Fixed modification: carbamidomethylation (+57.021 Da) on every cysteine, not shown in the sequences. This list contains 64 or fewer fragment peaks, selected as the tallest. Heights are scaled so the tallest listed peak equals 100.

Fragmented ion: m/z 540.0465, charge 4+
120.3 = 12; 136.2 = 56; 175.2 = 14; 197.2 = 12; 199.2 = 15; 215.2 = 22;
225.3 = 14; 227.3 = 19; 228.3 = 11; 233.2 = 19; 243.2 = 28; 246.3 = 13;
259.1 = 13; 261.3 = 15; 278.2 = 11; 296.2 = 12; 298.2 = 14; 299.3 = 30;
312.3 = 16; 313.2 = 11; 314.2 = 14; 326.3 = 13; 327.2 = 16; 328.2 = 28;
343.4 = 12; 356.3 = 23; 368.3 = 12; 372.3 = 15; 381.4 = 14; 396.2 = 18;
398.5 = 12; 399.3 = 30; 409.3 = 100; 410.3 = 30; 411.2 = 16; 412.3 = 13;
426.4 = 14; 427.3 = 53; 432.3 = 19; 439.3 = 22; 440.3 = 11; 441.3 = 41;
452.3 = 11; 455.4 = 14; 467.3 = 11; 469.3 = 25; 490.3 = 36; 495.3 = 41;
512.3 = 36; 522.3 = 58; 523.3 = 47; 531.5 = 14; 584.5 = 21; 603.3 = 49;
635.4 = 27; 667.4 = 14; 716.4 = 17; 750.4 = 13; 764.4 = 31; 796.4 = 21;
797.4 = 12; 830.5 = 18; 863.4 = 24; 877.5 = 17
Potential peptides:
- TNTHTLQIEEILELLPHR (confidence 99%)
Precursor mass error: -1.0 ppm | Intensity explained: 27% | Backbone bonds with an ion: 11 of 17 | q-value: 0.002 | Measured neutral mass: 2156.157 Da | Specificity: one end was not made by the enzyme | Order not shown by the fragments: T1-T5, L6-Q7
Annotated peaks:
175.2  y1
278.2  b5^2
312.3  y2
409.3  y3
410.3  y3 isotope
439.3  y7^2
455.4  b8^2
522.3  y4
584.5  b10^2
635.4  y5
764.4  y6
796.4  b7
797.4  b7 isotope
877.5  y7

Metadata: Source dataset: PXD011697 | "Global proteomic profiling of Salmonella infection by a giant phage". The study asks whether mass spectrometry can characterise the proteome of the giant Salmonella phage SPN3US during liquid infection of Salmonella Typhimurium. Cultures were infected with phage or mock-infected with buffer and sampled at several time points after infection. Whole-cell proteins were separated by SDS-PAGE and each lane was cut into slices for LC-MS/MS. Recorded for this sample: organism: Salmonella enterica serovar Typhimurium; material: cells; medium: M9CA medium with glucose. Protease for the digest: trypsin. Data acquired on Orbitrap Fusion Lumos. Fragment masses are of low resolution, good to about 0.5 m/z.